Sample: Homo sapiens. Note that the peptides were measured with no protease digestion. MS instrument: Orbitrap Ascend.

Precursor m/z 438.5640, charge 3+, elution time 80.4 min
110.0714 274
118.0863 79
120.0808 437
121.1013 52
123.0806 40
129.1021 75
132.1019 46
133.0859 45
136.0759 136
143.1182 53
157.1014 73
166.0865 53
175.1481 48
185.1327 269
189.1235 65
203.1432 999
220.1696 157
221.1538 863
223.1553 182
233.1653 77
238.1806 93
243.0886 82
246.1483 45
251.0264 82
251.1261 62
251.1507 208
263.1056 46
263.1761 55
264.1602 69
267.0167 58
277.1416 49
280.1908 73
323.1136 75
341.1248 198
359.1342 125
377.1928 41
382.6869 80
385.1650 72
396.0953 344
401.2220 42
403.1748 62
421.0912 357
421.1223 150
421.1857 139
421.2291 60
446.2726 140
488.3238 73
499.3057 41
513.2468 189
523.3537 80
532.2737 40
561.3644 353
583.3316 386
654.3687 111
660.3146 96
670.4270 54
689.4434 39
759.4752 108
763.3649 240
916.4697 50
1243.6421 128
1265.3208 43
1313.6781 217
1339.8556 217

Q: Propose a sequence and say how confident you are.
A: HLFDFAHRLSA
Confidence in the match: 99%

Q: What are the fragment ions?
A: 110.0714 imm. H; 120.0808 imm. F; 223.1553 a2; 251.1507 b2; 401.2220 y7++; 446.2726 y4; 513.2468 b4; 532.2737 y9++; 583.3316 y5; 654.3687 y6; 660.3146 b5; 916.4697 y8; 1313.6781 parent